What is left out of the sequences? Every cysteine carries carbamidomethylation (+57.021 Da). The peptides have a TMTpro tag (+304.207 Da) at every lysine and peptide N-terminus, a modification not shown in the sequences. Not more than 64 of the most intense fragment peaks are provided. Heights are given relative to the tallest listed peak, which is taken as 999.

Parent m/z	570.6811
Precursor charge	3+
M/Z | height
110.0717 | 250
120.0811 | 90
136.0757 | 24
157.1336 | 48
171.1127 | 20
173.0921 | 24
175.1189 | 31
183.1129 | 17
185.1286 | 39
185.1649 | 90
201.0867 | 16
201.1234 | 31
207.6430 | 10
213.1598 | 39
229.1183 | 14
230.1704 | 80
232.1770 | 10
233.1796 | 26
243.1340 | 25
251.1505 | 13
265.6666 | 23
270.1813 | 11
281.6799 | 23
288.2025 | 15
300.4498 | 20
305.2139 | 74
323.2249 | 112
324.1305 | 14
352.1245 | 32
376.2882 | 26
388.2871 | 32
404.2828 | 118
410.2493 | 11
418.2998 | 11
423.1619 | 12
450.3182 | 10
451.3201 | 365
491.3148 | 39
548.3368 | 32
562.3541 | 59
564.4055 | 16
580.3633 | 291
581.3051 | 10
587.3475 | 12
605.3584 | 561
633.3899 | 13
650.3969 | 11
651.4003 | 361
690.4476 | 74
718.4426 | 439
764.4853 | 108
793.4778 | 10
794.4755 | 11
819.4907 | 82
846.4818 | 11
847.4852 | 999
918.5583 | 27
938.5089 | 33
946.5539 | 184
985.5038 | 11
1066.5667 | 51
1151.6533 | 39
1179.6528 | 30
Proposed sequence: VSGGLEVLAEK
How sure: high, 99%
Other contenders: n/a
Mods: only the fixed ones
Explained intensity: 80%
Bonds covered: 10 of 10
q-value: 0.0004
Assigned peaks: {"451.3201": "y_1", "580.3633": "y_2", "651.4003": "y_3", "764.4853": "y_4", "404.2828": "b_1", "491.3148": "b_2", "548.3368": "b_3", "605.3584": "b_4", "718.4426": "b_5", "847.4852": "b_6", "946.5539": "b_7", "562.3541": "y_2-H2O", "281.6799": "y_2-H2O++", "633.3899": "y_3-H2O", "587.3475": "b_4-H2O", "376.2882": "a_1", "690.4476": "a_5", "819.4907": "a_6", "918.5583": "a_7", "157.1336": "int(LA-CO)", "171.1127": "int(GL)", "173.0921": "int(AE-CO)", "185.1286": "int(LA)", "185.1649": "int(VL-CO)", "201.0867": "int(AE)", "201.1234": "int(EV-CO)", "213.1598": "int(VL)", "229.1183": "int(EV)", "243.1340": "int(LE)", "305.2139": "cleaved tag"}

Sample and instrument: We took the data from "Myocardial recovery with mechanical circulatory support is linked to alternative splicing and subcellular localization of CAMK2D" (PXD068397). The sample analysed here came from Homo sapiens. Enzymatic digestion was performed using trypsin. Acquired on Q Exactive HF-X. Where isotope peaks gave a fragment's charge, it was converted to its singly charged m/z.